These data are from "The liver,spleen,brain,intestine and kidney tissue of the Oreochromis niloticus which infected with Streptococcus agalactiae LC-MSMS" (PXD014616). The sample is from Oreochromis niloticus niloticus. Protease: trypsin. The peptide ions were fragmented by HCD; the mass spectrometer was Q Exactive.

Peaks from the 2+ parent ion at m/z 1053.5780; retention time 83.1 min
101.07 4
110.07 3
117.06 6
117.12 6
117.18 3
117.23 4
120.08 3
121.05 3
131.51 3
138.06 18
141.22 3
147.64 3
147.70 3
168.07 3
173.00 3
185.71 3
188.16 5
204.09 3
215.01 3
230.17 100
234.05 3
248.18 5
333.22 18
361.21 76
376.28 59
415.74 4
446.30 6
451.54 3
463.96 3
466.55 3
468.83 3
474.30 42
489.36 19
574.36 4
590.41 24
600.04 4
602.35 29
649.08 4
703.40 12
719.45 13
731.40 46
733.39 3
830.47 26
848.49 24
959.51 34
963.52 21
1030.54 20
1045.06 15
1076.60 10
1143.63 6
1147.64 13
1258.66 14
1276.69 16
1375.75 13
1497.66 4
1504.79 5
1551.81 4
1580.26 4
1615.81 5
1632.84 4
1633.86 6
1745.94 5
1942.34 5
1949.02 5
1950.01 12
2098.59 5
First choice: [+229.1629]-MIQEVEALDEETLK[+229.1629] (99%)
Mods: a TMT 6/10/11-plex tag on the N-terminus and a TMT 6/10/11-plex tag on K14 | Chemical formula: C86[13C]8H158N18[15N]2O31S | Monoisotopic mass: 2105.1332 Da | Matched intensity: 80% | Backbone bonds with an ion: 13 of 13 | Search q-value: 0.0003 | Taxon: Oreochromis niloticus | Order not shown by the fragments: none
Labelled peaks: 101.07 immonium Q, 230.17 intact tag, 333.22 a1, 361.21 b1, 376.28 y1, 446.30 a2, 474.30 b2, 489.36 y2, 574.36 a3, 590.41 y3, 602.35 b3, 703.40 a4, 719.45 y4, 731.40 b4, 830.47 b5, 848.49 y5, 959.51 b6, 963.52 y6, 1030.54 b7, 1045.06 precursor-NH3 2+, 1076.60 y7, 1143.63 b8, 1147.64 y8, 1258.66 b9, 1276.69 y9, 1375.75 y10, 1504.79 y11, 1632.84 y12, 1745.94 y13